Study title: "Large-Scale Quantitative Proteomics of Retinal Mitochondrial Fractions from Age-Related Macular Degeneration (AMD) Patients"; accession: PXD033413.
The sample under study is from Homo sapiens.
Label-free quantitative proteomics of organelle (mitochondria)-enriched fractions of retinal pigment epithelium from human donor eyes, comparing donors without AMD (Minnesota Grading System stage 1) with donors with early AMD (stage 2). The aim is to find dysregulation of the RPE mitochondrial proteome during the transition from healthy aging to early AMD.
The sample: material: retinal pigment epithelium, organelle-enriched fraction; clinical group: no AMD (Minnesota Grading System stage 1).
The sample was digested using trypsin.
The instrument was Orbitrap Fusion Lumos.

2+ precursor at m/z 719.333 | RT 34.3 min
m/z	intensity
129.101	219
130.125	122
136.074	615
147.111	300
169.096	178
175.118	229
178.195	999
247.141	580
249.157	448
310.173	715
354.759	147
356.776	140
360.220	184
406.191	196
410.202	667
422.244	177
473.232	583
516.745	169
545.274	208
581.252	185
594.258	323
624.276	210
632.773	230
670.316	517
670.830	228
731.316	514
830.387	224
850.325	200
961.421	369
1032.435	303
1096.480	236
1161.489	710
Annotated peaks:
y1: 175.118
y5: 594.258
y6: 731.316
y7: 830.387
y8: 961.421
y10: 1161.489
y10^2: 581.252
b3: 406.191
a2: 249.157
immonium Y: 136.074
Plausible peptides:
* YIEAMVHC[+57.0215]ASTR | 99%
PTMs: carbamidomethylation on C8 | Chemical formula: C60H96N18O19S2 | Calculated monoisotopic mass: 1436.6541 Da | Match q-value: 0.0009 | Organism: Homo sapiens | Observed mass: 1436.651 Da | Residues whose order the peaks leave open: Y1-I2, C8-T11